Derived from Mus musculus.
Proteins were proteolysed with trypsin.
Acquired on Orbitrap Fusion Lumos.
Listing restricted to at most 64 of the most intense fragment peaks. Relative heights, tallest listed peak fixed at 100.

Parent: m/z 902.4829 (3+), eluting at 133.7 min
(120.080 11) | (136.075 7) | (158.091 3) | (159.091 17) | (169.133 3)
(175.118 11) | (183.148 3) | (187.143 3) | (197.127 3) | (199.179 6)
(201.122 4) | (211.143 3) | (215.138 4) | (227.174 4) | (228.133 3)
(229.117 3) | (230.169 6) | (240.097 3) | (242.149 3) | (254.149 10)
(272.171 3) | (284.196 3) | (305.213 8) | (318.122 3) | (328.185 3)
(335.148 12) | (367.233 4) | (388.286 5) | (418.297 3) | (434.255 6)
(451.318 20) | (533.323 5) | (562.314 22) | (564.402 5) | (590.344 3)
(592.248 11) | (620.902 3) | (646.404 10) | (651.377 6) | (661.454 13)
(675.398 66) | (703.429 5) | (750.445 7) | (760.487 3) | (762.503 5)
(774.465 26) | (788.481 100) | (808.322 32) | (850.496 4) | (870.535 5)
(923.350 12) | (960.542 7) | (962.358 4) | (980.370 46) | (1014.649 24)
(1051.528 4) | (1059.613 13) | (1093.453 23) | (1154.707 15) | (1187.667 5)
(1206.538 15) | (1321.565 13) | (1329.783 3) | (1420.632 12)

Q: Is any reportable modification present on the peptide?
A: Yes, the peptide is modified: a TMTpro tag on the N-terminus and carbamidomethylation on C20.

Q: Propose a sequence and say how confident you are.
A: [+304.2071]-EQLILLGTLVDLLGDSEQEC[+57.0215]R - secure, 99%

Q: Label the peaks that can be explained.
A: y1-NH3 at 158.09, y1 at 175.12, internal TL-CO at 187.14, internal TL-H2O at 197.13, internal LI-CO at 199.18, internal DL-CO at 201.12, internal TL at 215.14, internal LI at 227.17, internal DL at 229.12, internal QL at 242.15, internal LLG at 284.20, intact tag at 305.21, y2-NH3 at 318.12, internal LVD at 328.19, y2 at 335.15, b1 at 434.26, b2 at 562.31, y4 at 592.25, b3 at 675.40, a4 at 760.49, b4 at 788.48, y6 at 808.32, y7 at 923.35, y8-H2O at 962.36, y8 at 980.37, b6 at 1014.65, y9 at 1093.45, b8-H2O at 1154.71, y10 at 1206.54, y11 at 1321.57, y12 at 1420.63

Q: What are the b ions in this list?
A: b1, b2, b3, b4 and b6.

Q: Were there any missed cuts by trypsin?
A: Count: 0.

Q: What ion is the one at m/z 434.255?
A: The signal at m/z 434.255 corresponds to b1, namely the first residue (E), charge 1+.

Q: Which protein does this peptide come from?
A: CST complex subunit CTC1 (Ctc1, Q5SUQ9), residues 109 to 129.